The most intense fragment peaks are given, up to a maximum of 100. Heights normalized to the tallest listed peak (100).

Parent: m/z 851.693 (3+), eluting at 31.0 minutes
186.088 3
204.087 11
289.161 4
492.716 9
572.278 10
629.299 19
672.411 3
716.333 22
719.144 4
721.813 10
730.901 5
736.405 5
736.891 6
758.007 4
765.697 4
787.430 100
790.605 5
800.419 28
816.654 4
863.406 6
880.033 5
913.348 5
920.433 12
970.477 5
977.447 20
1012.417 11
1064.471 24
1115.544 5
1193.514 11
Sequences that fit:
1. [Carbamidomethyl]-QDHPSSM[Oxidation]GVYGQESGGFSGPGENR, probability 0.65
2. QDH[Carbamidomethyl]PSSM[Oxidation]GVYGQESGGFSGPGENR, probability 0.10
3. anything else, probability 0.25
Measured neutral mass: 2552.057 Da
Matched peaks (top candidate):
y2	289.161
y5	572.278
y6	629.299
y7	716.333
y8	863.406
y9	920.433
y10	977.447
y11	1064.471
y12	1193.514
b1	186.088
b8	913.348
b9	1012.417

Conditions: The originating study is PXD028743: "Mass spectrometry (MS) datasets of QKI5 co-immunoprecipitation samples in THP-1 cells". The sample derives from Homo sapiens. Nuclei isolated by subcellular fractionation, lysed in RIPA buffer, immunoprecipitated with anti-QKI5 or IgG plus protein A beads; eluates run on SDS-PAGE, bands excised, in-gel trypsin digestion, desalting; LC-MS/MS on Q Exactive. The protease used was trypsin. Data were collected with HCD fragmentation on Q Exactive.